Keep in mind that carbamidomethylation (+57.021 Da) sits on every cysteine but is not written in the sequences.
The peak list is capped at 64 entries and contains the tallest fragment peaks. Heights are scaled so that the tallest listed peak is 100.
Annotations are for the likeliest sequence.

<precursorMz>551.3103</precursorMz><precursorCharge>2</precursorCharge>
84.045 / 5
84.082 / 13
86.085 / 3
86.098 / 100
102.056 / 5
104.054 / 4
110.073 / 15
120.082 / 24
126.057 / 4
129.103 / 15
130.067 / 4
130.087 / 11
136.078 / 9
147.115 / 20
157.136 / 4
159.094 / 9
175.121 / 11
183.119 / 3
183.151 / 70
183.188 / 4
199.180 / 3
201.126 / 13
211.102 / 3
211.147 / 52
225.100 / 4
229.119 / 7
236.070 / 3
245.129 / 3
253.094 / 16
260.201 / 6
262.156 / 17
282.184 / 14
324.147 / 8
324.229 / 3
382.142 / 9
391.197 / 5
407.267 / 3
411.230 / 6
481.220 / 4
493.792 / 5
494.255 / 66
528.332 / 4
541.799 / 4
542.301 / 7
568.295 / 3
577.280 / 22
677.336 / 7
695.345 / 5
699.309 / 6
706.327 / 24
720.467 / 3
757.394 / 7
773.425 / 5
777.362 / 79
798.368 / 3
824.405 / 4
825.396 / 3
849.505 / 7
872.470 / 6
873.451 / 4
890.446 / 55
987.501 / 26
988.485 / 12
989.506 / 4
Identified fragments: 147.115: y1 +K; 260.201: y2 +I; 407.267: y3 +F; 720.467: y6 +VLT; 849.505: y7 +E; 493.792: y8²⁺ +H; 253.094: b2 +DH; 382.142: b3 +E; 695.345: b6 +VLT; 129.103: y1-H2O; 130.087: y1-NH3; 677.336: b6-H2O; 824.405: b7-H2O; 225.100: a2; 542.301: precursor-H2O²⁺; 84.045: E-H2O immonium; 84.082: K-NH3 immonium; 86.098: L/I immonium; 102.056: E immonium; 110.073: H immonium; 120.082: F immonium
Suggested sequence: DHEVLTFIK - 80%

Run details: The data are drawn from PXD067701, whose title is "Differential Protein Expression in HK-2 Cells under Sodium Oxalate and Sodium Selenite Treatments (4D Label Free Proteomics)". The sample is from Homo sapiens. Conditions of this sample: strain: HK-2; material: cells; treatment: sodium oxalate. Digestion was done with trypsin. Spectra were recorded on Q Exactive using HCD fragmentation.